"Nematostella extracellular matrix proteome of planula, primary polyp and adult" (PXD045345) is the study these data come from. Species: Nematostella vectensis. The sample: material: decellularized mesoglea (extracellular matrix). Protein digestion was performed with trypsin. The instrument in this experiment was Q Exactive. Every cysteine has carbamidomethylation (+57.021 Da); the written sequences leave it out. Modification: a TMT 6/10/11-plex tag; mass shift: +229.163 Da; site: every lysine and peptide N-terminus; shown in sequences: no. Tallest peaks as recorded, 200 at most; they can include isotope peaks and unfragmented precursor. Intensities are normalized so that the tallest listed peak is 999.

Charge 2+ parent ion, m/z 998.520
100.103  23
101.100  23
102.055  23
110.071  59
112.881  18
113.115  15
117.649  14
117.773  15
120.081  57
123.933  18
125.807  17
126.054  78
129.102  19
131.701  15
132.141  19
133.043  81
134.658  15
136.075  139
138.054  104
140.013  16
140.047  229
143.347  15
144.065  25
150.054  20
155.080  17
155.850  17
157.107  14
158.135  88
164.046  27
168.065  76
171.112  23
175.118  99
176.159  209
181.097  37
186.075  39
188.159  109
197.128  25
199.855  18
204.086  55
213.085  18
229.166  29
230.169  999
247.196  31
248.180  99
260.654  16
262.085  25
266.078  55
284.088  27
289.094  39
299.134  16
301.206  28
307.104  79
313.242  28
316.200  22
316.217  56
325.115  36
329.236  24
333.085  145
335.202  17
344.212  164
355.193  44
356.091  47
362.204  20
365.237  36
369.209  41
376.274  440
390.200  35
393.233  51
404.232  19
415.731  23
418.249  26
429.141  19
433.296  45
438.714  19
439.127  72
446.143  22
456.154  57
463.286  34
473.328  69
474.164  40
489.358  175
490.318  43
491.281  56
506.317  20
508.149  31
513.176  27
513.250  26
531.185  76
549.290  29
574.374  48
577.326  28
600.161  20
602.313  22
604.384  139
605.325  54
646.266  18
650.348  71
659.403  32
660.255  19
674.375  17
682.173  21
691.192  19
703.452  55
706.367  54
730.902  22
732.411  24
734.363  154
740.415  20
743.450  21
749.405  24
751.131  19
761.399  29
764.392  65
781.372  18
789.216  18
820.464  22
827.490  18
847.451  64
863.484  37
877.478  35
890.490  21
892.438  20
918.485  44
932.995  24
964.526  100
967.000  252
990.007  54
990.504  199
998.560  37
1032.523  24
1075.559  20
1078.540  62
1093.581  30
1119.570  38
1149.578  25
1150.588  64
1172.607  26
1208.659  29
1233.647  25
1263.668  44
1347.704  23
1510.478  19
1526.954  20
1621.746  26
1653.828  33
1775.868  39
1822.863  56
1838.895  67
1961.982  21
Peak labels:
376.274  y1 +K
490.318  y2 +N
650.348  y3 +C
764.392  y4 +N
877.478  y5 +L
1078.540  y7 +NS
1149.578  y8 +A
344.212  b1 +N
491.281  b2 +F
605.325  b3 +N
734.363  b4 +E
847.451  b5 +L
918.485  b6 +A
1032.523  b7 +N
1119.570  b8 +S
316.217  a1
463.286  a2
577.326  a3
706.367  a4
890.490  a6
990.007  precursor-NH3²⁺
102.055  immonium E
120.081  immonium F
133.043  immonium C(cam)
230.169  whole tag
Best match: NFNELANSLNCNK
Probability: 99%
Competing matches: -
Chemical formula: C79[13C]8H140N22[15N]2O27S
Intensity explained: 34%
Bond coverage: 12 of 12
From protein: Uncharacterized protein (NEMVEDRAFT_v1g208411, A7S8H4)
Position in protein: 512-524
Protein's organism: Nematostella vectensis
Observed mass: 1995.025 Da